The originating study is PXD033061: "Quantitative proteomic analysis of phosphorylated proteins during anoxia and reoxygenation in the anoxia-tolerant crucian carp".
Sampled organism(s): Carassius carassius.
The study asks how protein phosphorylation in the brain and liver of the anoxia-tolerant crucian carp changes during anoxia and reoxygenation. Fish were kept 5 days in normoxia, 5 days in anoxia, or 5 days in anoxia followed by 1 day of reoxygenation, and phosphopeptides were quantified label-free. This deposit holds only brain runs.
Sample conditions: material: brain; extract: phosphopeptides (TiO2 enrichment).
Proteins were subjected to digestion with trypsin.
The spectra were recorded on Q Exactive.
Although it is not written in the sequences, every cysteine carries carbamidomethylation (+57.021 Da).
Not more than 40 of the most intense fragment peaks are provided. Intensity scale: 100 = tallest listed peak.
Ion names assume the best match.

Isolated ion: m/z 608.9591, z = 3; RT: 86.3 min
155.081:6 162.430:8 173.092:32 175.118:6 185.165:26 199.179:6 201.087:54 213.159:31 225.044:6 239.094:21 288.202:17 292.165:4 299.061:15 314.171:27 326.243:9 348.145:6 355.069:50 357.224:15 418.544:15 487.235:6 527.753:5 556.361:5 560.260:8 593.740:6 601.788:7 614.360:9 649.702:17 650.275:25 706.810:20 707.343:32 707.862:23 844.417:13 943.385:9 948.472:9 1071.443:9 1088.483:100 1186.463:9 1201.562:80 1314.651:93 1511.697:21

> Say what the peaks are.
y9-H3PO4 at 1088.483, y11-H3PO4 at 1314.651, y10-H3PO4 at 1201.562, b2 at 201.087, a2 at 173.092, int. IV at 213.159, b3 at 314.171, int. IV-CO at 185.165, y10++ at 650.275, y12 at 1511.697, y11++ at 706.810, y2 at 288.202, y3-H3PO4 at 357.224, y7-H3PO4 at 844.417, y9 at 1186.463, y5-H3PO4 at 614.360, int. IVL at 326.243, y8 at 1071.443, y8-H3PO4++ at 487.235, y9++ at 593.740, y1 at 175.118

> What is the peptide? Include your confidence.
AEIVLIDEDDEKS[+79.9663]LR [0.99]

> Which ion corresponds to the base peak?
m/z 1088.483, ion y9-H3PO4, the last 9 residues (DEDDEKSLR), charge 1+ after loss of phosphoric acid.

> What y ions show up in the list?
y1, y2, y8, y9, y10, y11 and y12.